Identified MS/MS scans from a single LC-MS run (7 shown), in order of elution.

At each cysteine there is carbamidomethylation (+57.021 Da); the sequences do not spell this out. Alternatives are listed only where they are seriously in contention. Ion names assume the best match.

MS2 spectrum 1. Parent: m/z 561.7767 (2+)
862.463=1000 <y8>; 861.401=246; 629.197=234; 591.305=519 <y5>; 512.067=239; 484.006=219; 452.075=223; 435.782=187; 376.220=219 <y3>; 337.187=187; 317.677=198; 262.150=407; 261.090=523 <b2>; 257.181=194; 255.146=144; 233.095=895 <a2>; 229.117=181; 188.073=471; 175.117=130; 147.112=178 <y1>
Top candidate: MEGTISQQTK
Match probability: 90%
Close rivals: -
Modifications: none
Protein match: Citron Rho-interacting kinase (CIT, O14578)
Residues: 1212-1221
Species: Homo sapiens
Observed mass: 1121.539 Da

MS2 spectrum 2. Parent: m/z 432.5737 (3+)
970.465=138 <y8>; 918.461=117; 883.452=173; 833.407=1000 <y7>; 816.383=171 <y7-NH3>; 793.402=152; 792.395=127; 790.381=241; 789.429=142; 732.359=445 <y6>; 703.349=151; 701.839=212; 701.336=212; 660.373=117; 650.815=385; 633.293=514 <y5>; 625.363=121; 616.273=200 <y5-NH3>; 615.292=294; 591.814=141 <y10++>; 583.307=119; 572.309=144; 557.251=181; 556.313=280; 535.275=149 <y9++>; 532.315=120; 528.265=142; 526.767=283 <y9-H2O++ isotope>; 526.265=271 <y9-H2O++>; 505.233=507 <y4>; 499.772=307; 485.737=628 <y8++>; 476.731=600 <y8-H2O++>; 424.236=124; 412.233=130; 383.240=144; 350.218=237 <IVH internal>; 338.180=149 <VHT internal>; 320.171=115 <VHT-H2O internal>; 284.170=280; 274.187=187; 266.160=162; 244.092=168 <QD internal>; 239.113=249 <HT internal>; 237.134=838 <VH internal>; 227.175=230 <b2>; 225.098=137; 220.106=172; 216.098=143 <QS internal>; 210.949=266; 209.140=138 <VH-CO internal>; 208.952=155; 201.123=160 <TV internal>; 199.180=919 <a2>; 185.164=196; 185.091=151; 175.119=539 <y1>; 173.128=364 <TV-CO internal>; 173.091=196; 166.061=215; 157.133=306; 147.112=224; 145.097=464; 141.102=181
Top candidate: IIVHTVQSQDR
Match probability: 99%
Close rivals: -
Modifications: none
Protein match: Inhibitor of nuclear factor kappa-B kinase subunit alpha (CHUK, O15111)
Residues: 589-599
Species: Homo sapiens
Observed mass: 1294.699 Da

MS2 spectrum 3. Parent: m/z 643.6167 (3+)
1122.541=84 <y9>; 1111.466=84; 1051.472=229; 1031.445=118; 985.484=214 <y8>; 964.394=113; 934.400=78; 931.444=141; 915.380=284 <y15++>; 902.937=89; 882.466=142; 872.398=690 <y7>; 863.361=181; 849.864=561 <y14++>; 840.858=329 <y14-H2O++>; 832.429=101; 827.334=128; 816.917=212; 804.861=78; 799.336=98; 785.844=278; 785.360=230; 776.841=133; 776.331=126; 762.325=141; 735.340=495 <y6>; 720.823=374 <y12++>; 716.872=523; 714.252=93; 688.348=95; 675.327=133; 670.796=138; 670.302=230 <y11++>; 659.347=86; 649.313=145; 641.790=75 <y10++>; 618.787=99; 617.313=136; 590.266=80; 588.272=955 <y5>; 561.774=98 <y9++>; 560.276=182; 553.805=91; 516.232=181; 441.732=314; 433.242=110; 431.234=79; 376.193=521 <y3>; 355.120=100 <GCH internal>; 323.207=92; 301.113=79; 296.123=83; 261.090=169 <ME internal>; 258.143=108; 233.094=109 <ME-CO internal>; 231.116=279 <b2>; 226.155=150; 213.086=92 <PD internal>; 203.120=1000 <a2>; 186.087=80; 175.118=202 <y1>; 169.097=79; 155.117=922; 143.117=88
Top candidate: VMEETGCHIHFPDSNR
Match probability: 99%
Close rivals: -
Modifications: only the fixed ones
Protein match: Protein bicaudal C homolog 1 (BICC1, Q9H694)
Residues: 158-173
Species: Homo sapiens
Observed mass: 1927.828 Da

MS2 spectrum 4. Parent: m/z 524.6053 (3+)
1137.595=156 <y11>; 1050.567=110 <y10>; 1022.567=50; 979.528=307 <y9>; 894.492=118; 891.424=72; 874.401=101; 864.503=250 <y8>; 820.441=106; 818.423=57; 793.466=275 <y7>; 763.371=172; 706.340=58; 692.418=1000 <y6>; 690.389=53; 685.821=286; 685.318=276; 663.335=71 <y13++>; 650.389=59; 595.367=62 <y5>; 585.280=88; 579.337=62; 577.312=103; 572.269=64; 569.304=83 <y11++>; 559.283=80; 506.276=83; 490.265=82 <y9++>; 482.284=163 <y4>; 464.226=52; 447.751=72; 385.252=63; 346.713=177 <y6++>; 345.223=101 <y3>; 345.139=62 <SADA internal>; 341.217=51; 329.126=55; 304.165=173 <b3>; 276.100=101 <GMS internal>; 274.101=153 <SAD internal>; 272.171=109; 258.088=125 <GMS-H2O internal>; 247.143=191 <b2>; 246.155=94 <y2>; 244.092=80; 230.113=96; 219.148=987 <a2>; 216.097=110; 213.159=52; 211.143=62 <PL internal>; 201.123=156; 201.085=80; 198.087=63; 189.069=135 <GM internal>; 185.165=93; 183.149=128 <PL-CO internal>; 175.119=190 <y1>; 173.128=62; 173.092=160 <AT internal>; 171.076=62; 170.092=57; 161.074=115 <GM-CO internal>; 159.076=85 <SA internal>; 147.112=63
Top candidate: FVGMSADATPLHVAR
Match probability: 99%
Close rivals: -
Modifications: none
Protein match: Coiled-coil domain-containing protein R3HCC1L (R3HCC1L, Q7Z5L2)
Residues: 415-429
Species: Homo sapiens
Observed mass: 1570.794 Da

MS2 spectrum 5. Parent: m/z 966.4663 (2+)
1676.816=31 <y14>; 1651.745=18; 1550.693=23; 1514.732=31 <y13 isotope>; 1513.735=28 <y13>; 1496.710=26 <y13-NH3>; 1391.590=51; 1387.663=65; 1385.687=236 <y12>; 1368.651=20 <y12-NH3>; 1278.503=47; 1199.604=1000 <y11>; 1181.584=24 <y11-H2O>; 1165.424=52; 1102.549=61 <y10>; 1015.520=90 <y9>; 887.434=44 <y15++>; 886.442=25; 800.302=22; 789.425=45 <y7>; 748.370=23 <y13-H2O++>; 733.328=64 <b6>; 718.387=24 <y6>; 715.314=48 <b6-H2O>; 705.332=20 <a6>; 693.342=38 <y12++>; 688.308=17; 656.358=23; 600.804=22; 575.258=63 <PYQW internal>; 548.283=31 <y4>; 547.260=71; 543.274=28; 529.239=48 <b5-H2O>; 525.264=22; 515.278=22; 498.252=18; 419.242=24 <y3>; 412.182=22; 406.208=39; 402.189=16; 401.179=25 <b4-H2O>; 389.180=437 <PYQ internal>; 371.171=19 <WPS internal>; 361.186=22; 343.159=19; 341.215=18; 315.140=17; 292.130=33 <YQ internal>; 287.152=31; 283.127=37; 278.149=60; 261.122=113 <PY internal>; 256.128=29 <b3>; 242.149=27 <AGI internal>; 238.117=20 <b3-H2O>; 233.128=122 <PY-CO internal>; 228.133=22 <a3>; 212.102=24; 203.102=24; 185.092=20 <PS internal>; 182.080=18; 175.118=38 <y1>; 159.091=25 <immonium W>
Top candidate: SAPYQWPSPEAGIELMR
Match probability: 99%
Close rivals: -
Modifications: none
Protein match: Actin filament-associated protein 1-like 2 (AFAP1L2, Q8N4X5)
Residues: 158-174
Species: Homo sapiens
Observed mass: 1930.918 Da

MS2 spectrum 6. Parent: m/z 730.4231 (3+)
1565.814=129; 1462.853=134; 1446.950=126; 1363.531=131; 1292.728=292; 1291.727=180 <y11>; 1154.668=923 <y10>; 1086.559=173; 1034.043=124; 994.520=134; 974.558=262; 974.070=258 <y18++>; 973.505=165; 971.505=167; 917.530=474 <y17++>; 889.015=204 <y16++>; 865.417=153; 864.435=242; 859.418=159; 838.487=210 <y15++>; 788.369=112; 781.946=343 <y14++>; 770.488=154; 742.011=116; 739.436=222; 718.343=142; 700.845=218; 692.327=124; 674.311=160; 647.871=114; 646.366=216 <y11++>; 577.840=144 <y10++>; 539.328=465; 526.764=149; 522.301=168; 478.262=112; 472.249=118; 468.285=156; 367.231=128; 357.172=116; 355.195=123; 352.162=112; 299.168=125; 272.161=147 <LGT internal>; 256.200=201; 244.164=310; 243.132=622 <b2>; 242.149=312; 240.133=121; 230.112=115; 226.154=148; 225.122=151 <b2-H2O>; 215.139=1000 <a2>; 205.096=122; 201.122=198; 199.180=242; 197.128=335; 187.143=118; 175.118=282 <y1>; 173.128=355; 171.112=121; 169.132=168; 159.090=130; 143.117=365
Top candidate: ELLGTITAVHPEIISVLLDR
Match probability: 90%
Close rivals: -
Modifications: none
Protein match: Ectopic P granules protein 5 homolog (EPG5, Q9HCE0)
Residues: 822-841
Species: Homo sapiens
Observed mass: 2188.247 Da

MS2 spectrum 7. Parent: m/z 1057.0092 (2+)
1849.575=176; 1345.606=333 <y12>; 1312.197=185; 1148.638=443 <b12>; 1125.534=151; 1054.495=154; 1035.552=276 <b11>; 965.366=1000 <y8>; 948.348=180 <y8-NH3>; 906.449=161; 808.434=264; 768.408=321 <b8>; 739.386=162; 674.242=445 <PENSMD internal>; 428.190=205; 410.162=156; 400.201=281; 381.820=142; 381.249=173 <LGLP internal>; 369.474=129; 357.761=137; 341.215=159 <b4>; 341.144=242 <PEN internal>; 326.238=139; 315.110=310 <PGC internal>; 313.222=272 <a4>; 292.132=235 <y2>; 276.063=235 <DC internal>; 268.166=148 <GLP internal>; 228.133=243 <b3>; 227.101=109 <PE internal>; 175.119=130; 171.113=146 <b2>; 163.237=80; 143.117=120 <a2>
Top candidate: GLGLPGCIPGLLPENSMDCI
Match probability: 90%
Close rivals: -
Modifications: only the fixed ones
Protein match: Histone chaperone ASF1B (ASF1B, Q9NVP2)
Residues: 183-202
Species: Homo sapiens
Observed mass: 2112.004 Da

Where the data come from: The material is from Homo sapiens. Experimental condition: strain: RPTEC/TERT1; material: renal proximal tubular epithelial cells; genotype: APEX2 only; extract: streptavidin enrichment of biotinylated proteins. Protease for the digest: trypsin. Tandem mass spectra were obtained on Q Exactive.